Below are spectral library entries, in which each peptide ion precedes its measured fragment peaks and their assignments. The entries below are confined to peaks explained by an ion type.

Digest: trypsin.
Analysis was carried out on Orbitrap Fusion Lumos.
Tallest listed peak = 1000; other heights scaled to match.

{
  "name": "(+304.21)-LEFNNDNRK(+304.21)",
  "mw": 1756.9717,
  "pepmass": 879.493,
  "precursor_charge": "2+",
  "ms2": [[870.979,1000,"precursor-NH3++"],[721.464,983,"y3"],[1037.521,419,"b6"],[418.299,280,"b1"],[1340.689,267,"y8"],[1211.645,244,"y7"],[547.340,201,"b2"],[305.215,163,"tag ion"],[704.436,161,"y3-NH3"],[870.487,138,"precursor-H2O++"],[451.320,131,"y1"],[390.304,118,"a1"],[1064.575,81,"y6"],[694.411,78,"b3"],[606.325,77,"y7++"],[836.493,60,"y4"],[1307.665,60,"b8"],[933.509,53,"y5-NH3"],[1047.553,52,"y6-NH3"],[922.490,52,"b5"],[808.451,51,"b4"],[950.535,48,"y5"],[1323.672,47,"y8-NH3"],[654.338,40,"b8++"],[1322.671,38,"y8-H2O"],[666.411,37,"a3"],[670.846,36,"y8++"],[1151.557,35,"b7"],[607.417,31,"y2"],[519.345,28,"a2"]]
}
Assignment confidence: secure

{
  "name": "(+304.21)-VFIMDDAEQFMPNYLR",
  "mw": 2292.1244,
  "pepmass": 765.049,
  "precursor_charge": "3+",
  "ms2": [[664.434,1000,"b3"],[662.360,950,"y5"],[551.351,616,"b2"],[940.467,400,"y7"],[793.400,361,"y6"],[404.282,290,"b1"],[1025.528,276,"b6"],[795.476,227,"b4"],[362.101,224,"internal MDD"],[1068.526,175,"y8"],[910.502,132,"b5"],[375.165,121,"internal PNY"],[1096.564,118,"b7"],[645.333,105,"y5-NH3"],[175.119,105,"y1"],[636.440,102,"a3"],[1225.604,92,"b8"],[240.097,88,"internal EQ-H2O"],[120.080,73,"immonium F"],[212.102,71,"internal PN"],[331.684,69,"y5++"],[1051.508,66,"y8-NH3"],[565.311,65,"y4"],[247.074,62,"internal MD"],[1198.577,62,"y9 iso1"],[1197.574,61,"y9"],[376.287,61,"a1"],[201.086,58,"internal AE"],[231.061,44,"internal DD"],[258.108,43,"internal EQ"],[288.203,42,"y2"],[451.265,40,"y3"],[360.158,38,"internal IMD"],[776.378,37,"y6-NH3"],[548.282,34,"y4-NH3"],[523.357,34,"a2"],[475.184,34,"internal IMDD"],[302.098,31,"internal DDA"],[433.137,28,"internal MDDA"],[488.247,23,"internal PNYL"],[1353.671,22,"b9"],[1383.637,21,"y11"],[1179.562,21,"y9-H2O"]]
}
Assignment confidence: secure

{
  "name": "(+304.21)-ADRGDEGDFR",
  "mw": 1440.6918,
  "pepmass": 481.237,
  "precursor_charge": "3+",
  "ms2": [[322.187,1000,"y2"],[560.763,381,"b8++"],[175.119,94,"y1"],[623.277,91,"y5"],[305.161,80,"y2-NH3"],[410.218,77,"b5++"],[120.081,70,"immonium F"],[476.217,64,"y8++"],[795.326,64,"y7"],[491.280,49,"b2"],[494.235,47,"y4"],[158.093,35,"y1-NH3"],[376.253,32,"b1"],[503.249,30,"b7++"],[1049.426,20,"y9-NH3"],[802.406,18,"b5-NH3"],[474.738,18,"b6++"],[738.305,17,"y6"],[344.192,12,"b4-NH3++"],[305.215,10,"tag ion"]]
}
Assignment confidence: secure

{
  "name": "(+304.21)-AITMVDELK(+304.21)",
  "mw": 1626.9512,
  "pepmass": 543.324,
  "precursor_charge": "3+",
  "ms2": [[451.320,1000,"y1"],[590.383,845,"b3"],[721.423,700,"b4"],[564.404,444,"y2"],[572.372,370,"b3-H2O"],[489.335,283,"b2"],[808.472,211,"y4"],[376.251,202,"b1"],[935.517,193,"b6"],[245.076,151,"internal DE"],[703.413,128,"b4-H2O"],[820.490,90,"b5"],[1064.564,72,"b7"],[675.435,54,"y3-H2O"],[217.081,53,"internal DE-CO"],[215.102,53,"internal VD"],[305.215,52,"tag ion"],[344.145,45,"internal VDE"],[346.142,42,"internal MVD"],[197.128,33,"internal IT-H2O"],[461.340,32,"a2"],[233.095,28,"internal TM"],[348.257,27,"a1"],[215.138,24,"internal IT"],[1036.566,21,"a7"],[792.494,17,"a5"],[187.107,16,"internal VD-CO"],[790.458,14,"y4-H2O"],[447.190,14,"internal TMVD"],[907.536,11,"y5"]]
}
Assignment confidence: secure

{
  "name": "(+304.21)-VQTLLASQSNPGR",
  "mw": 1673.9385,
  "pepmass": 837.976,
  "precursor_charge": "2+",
  "ms2": [[1271.667,1000,"y12"],[404.283,837,"b1"],[746.472,458,"b4"],[929.478,378,"y9"],[816.393,369,"y8"],[1143.606,355,"y11"],[376.288,342,"a1"],[329.193,335,"y3"],[305.214,332,"tag ion"],[312.166,329,"y3-NH3"],[930.592,324,"b6"],[828.967,311,"precursor-H2O++"],[1042.560,308,"y10"],[633.387,301,"b3"],[532.341,289,"b2"],[859.555,286,"b5"],[745.355,247,"y7"],[426.209,158,"y4-NH3"],[1346.763,125,"b10"],[1254.639,117,"y12-NH3"],[530.266,107,"y5"],[443.235,87,"y4"],[1253.658,87,"y12-H2O"],[1127.672,83,"b8-H2O"],[1017.627,79,"b7"]]
}
Assignment confidence: secure

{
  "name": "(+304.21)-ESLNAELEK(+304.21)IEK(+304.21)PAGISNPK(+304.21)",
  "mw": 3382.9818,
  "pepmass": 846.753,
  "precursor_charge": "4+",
  "ms2": [[548.373,1000,"y2"],[1087.642,535,"y8"],[766.456,527,"b12+++"],[842.747,410,"precursor-NH3++++ iso1"],[749.449,410,"y4"],[811.968,270,"b9++"],[933.032,253,"b11++"],[842.500,246,"precursor-NH3++++"],[948.492,202,"b6"],[760.481,197,"y9++"],[305.214,187,"tag ion"],[434.259,178,"b1"],[919.552,176,"y6"],[451.318,175,"y1"],[662.415,173,"y3"],[946.213,158,"b18+++"],[1149.181,132,"b12++"],[1190.623,130,"b8"],[748.417,127,"b4"],[908.196,106,"b17+++"],[634.375,96,"b3"],[732.133,72,"y12+++"],[1318.783,59,"y16++"],[675.439,52,"internal LEK(+304.21)"]]
}
Assignment confidence: secure